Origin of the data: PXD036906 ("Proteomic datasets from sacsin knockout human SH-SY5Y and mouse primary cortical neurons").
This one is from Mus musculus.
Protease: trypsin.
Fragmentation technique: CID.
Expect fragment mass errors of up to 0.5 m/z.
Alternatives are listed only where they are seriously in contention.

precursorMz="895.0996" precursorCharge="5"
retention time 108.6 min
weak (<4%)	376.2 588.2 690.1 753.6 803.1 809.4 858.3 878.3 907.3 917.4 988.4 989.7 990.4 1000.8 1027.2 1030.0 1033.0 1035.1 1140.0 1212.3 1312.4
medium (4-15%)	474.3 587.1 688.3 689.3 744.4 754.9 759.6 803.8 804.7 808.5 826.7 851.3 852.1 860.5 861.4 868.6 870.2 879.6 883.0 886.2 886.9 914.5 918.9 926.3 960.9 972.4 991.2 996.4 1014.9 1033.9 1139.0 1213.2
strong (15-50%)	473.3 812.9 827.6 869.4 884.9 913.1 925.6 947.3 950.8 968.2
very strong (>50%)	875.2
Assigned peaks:
- 376.2: y1
- 473.3: y2
- 688.3: y4
- 812.9: y13(2+)
- 869.4: y14(2+)
- 925.6: y15(2+)
- 868.6: b4
- 826.7: b11(2+)
- 884.9: b12(2+)
- 1033.9: b15(2+)
- 1212.3: b18(2+)
- 474.3: y2 13C
Putative peptide: (tmt)-K(tmt)PSPEELDQGIDPNSPLFQAILDNPVVQLGLTNPK(tmt)
Certainty: 0.98
Elemental formula: C193[13C]12H331N46[15N]3O61 | Monoisotopic mass: 4470.4619 Da | Cleavages seen: 11 of 34 | Protein: Ubiquitin-associated domain-containing protein 1 (Ubac1, Q8VDI7) | Location: 334-368 | Species: Mus musculus